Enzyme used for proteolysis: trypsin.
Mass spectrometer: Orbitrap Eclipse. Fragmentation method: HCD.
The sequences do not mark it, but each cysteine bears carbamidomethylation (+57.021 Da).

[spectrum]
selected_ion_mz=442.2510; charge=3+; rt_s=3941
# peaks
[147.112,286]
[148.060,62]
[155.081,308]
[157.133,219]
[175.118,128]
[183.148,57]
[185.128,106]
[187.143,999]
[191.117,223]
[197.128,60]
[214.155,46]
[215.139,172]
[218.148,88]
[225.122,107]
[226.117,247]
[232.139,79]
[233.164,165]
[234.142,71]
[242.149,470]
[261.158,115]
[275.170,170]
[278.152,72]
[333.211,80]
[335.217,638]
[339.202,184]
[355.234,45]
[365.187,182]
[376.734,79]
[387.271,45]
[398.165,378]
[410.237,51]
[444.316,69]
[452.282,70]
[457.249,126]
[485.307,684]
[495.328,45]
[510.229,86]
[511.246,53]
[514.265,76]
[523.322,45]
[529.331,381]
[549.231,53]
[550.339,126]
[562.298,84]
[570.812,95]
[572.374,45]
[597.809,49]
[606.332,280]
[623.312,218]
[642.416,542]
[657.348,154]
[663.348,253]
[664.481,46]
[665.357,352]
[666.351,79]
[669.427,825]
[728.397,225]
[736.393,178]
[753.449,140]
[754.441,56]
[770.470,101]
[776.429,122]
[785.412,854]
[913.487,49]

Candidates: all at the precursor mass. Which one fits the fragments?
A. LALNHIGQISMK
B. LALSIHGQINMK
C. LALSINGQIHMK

It is A, LALNHIGQISMK. Matching b and y ions: 11 for A, 6 for B and 6 for C.

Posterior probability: 99%
Marked peaks:
- 147.112: y1+
- 157.133: a2+
- 185.128: b2+
- 278.152: y2+
- 365.187: y3+
- 457.249: y8++
- 514.265: y9++
- 562.298: y10-NH3++
- 570.812: y10++
- 597.809: y11-NH3++
- 606.332: y5+
- 663.348: y6+
- 776.429: y7+
- 913.487: y8+